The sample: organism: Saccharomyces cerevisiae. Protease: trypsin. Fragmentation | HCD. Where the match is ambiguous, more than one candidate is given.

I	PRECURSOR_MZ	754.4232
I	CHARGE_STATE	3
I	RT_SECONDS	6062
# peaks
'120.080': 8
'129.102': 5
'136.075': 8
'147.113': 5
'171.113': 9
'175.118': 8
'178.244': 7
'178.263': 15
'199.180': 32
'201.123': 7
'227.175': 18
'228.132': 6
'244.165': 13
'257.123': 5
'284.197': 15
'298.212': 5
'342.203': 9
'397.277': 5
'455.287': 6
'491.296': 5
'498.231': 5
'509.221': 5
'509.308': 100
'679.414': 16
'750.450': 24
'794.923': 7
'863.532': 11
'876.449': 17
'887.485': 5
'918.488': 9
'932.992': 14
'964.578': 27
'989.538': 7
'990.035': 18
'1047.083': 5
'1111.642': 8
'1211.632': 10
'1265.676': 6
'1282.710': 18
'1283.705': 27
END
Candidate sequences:
  VAIIIYTLYGHVAATAEAEKK, fairly confident, 90%
Modifications: none; Intensity explained: 22%; Measured neutral mass: 2260.248 Da; Residues the ladder does not order: V1-A2, T7-Y9, G10-V12, A13-K20
Fragment assignments: 147.113 = y1; 918.488 = y9; 1211.632 = y12; 794.923 = y15^2+; 876.449 = y16^2+; 932.992 = y17^2+; 989.538 = y18^2+; 171.113 = b2; 284.197 = b3; 397.277 = b4; 129.102 = y1-H2O; 298.212 = int AII; 136.075 = immonium Y